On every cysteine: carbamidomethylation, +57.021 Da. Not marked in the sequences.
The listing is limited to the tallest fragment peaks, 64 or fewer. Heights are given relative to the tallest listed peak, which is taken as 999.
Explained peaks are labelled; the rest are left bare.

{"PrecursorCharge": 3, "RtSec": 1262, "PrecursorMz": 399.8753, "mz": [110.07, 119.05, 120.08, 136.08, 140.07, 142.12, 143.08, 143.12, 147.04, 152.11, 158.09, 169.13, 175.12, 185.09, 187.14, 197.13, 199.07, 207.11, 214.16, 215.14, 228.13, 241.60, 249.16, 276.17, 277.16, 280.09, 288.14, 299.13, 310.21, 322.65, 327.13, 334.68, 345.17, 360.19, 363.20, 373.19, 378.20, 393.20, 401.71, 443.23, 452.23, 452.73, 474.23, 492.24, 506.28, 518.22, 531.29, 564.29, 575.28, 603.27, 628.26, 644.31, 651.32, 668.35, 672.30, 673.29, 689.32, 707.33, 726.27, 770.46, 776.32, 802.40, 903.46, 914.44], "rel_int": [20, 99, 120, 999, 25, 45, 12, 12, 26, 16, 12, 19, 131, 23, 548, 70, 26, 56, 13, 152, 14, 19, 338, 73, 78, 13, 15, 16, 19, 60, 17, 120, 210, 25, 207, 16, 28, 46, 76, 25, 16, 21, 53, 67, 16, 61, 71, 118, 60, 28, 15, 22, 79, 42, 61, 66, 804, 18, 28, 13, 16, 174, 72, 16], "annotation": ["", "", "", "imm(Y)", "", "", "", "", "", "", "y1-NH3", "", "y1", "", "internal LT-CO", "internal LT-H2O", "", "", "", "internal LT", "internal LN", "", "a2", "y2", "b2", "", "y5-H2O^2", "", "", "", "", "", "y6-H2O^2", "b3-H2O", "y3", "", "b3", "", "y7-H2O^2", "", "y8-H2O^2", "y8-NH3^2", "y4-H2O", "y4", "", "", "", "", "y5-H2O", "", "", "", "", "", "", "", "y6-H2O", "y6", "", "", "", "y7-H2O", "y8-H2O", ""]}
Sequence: YLTLNTESTR
Probability correct: 0.99
Modifications: none
Calculated monoisotopic mass: 1196.6037 Da
Precursor error: +0.3 ppm
Intensity explained: 74%
Protein match: Cholinesterase (BCHE, P06276)
Position in protein: 528-537
Taxon: Homo sapiens
Residues whose order the peaks leave open: Y1-L2, N5-T6

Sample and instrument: Material from Homo sapiens was analysed. The digesting enzyme was trypsin. Fragmentation: HCD.